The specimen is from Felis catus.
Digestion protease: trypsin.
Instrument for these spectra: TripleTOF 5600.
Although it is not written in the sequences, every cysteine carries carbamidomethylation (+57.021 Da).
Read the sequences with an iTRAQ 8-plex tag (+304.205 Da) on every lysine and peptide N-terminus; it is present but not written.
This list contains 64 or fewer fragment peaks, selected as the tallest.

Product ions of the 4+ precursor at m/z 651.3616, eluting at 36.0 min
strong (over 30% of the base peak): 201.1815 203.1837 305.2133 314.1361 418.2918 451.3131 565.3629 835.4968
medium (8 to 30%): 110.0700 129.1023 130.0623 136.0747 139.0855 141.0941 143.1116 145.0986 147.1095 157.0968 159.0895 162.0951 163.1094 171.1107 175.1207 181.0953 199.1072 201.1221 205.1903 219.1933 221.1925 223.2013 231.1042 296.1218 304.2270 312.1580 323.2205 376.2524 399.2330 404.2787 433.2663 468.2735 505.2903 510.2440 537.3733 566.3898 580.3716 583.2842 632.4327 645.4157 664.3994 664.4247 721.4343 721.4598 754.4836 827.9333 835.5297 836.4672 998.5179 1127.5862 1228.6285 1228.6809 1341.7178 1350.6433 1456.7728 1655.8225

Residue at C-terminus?
The residue is arginine (R).

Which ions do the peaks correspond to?
m/z 175.1207: y(1)
m/z 754.4836: y(3)
m/z 1127.5862: y(6)
m/z 1228.6285: y(7)
m/z 1341.7178: y(8)
m/z 1456.7728: y(9)
m/z 827.9333: y(11)++
m/z 418.2918: b(1)
m/z 565.3629: b(2)
m/z 664.4247: b(3)
m/z 721.4598: b(4)
m/z 835.4968: b(5)
m/z 537.3733: a(2)
m/z 305.2133: intact tag

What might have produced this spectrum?
1. LFVGNLPTDITEEDFKR, 99%

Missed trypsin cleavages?
1, after K16.